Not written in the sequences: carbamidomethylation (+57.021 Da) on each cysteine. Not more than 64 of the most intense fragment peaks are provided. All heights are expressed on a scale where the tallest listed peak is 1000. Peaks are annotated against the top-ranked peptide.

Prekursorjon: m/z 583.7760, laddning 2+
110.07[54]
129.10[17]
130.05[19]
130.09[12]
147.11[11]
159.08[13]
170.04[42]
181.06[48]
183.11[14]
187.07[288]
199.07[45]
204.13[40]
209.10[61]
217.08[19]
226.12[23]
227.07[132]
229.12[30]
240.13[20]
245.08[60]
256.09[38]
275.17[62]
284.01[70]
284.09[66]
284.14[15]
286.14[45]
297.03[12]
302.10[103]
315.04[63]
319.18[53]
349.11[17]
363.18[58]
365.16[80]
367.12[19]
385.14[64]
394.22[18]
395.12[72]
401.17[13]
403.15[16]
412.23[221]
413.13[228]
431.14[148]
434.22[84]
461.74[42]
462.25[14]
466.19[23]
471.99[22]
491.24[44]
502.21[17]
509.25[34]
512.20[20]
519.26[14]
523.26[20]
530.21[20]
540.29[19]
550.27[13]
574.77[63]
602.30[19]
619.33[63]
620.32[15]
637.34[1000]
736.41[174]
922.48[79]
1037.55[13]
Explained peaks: 147.11 -> y1+, 204.13 -> y2+, 275.17 -> y3+, 412.23 -> y4+, 540.29 -> y5+, 637.34 -> y6+, 319.18 -> y6++, 736.41 -> y7+, 922.48 -> y9+, 461.74 -> y9++, 519.26 -> y10++, 245.08 -> b2+, 302.10 -> b3+, 431.14 -> b4+, 530.21 -> b5+, 129.10 -> y1-H2O+, 130.09 -> y1-NH3+, 394.22 -> y4-H2O+, 523.26 -> y5-NH3+, 620.32 -> y6-NH3+, 227.07 -> b2-H2O+, 284.09 -> b3-H2O+, 413.13 -> b4-H2O+, 512.20 -> b5-H2O+, 502.21 -> b10-NH3++, 217.08 -> a2+, 403.15 -> a4+, 574.77 -> precursor-H2O++, 159.08 -> internal-GE-CO, 187.07 -> internal-GE, 209.10 -> internal-HA, 226.12 -> internal-PQ, 229.12 -> internal-EV, 286.14 -> internal-GEV, 363.18 -> internal-PQH, 401.17 -> internal-DGEV, 434.22 -> internal-PQHA, 462.25 -> internal-VPQH, 491.24 -> internal-PQHAG, 110.07 -> immonium H
Match: EDGEVPQHAGK
Estimated probability: 99%
Modified residues: none | Mass error: +0.9 ppm | Intensity explained: 81% | Bonds covered: 10 of 10 | Organism: Homo sapiens | Neutral mass: 1165.537 Da | Order not shown by the fragments: none

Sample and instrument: organism=Homo sapiens. These are HCD spectra.